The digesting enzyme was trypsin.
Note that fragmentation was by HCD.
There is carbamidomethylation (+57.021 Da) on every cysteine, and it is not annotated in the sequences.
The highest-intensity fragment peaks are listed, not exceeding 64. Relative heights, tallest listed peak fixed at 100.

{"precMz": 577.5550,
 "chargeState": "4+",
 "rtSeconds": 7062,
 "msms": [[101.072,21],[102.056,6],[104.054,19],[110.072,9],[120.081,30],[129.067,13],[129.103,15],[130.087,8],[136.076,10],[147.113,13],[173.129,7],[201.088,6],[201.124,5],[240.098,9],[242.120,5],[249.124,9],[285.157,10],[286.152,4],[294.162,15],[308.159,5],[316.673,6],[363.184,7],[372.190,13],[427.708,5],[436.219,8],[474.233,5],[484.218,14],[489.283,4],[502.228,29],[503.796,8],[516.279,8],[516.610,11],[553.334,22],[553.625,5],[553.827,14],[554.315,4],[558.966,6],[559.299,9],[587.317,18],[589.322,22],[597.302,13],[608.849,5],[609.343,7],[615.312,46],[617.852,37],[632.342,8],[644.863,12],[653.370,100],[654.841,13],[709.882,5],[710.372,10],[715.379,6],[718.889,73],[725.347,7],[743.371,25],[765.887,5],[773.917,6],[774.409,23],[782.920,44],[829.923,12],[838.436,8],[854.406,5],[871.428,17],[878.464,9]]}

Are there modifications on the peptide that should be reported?
No, none.

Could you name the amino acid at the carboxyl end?
Lysine, K.

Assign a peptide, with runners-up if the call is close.
ERESLQQMAEVTREGFRLK
Estimated probability: 0.99

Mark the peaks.
653.370 is y(11)++, 718.889 is y(12)++, 615.312 is b(5), 782.920 is y(13)++, 617.852 is y(10)++, 120.081 is imm(F), 502.228 is b(4), 743.371 is b(6), 774.409 is y(13)-NH3++, 553.334 is y(9)++, 101.072 is imm(Q), 104.054 is imm(M), 587.317 is a(5), 871.428 is b(7), 129.103 is y(1)-H2O, 484.218 is b(4)-H2O, 147.113 is y(1), 372.190 is b(6)++, 597.302 is b(5)-H2O, 644.863 is y(11)-NH3++, 710.372 is y(12)-NH3++, 503.796 is y(8)++, 130.087 is y(1)-NH3, 838.436 is y(14)-NH3++, 436.219 is b(7)++, 173.129 is internal SL-CO, 363.184 is b(6)-H2O++, 609.343 is y(10)-NH3++, 102.056 is a(1), 773.917 is y(13)-H2O++, 201.088 is internal AE, 715.379 is a(6), 608.849 is y(10)-H2O++, 474.233 is a(4), 201.124 is internal SL, 709.882 is y(12)-H2O++, 854.406 is b(7)-NH3, 427.708 is b(7)-NH3++, 308.159 is b(5)++, 286.152 is b(2)